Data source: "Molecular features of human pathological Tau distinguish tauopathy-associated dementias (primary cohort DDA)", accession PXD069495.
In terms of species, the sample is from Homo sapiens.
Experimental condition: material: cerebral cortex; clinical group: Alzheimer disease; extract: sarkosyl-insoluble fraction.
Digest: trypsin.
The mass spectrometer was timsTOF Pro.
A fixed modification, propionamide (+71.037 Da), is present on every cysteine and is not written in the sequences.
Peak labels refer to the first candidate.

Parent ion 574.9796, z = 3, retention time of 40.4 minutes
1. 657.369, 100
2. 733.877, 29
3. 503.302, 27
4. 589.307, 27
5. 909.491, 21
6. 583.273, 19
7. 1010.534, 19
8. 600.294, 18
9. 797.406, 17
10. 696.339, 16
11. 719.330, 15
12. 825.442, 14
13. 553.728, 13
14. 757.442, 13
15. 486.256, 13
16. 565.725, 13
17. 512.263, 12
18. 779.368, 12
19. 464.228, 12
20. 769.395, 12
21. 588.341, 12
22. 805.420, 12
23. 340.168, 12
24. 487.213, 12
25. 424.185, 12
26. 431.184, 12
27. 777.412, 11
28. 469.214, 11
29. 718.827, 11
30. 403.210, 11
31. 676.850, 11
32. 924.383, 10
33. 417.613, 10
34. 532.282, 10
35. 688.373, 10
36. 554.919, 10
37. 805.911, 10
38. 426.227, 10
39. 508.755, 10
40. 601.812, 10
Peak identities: 657.369 = y7; 909.491 = y9; 1010.534 = y10; 676.850 = y13++; 805.420 = y16++; 486.256 = b5; 600.294 = b6; 583.273 = b6-NH3; 797.406 = b8-NH3; 601.812 = b12-H2O++
Peptide: IGSLDNITH(ox)VPGGGNKK, moderate, 65%; else IGSLDNITHVP(ox)GGGNKK, very low, 5%; else none of these, very low, 30%
Measured neutral mass: 1721.917 Da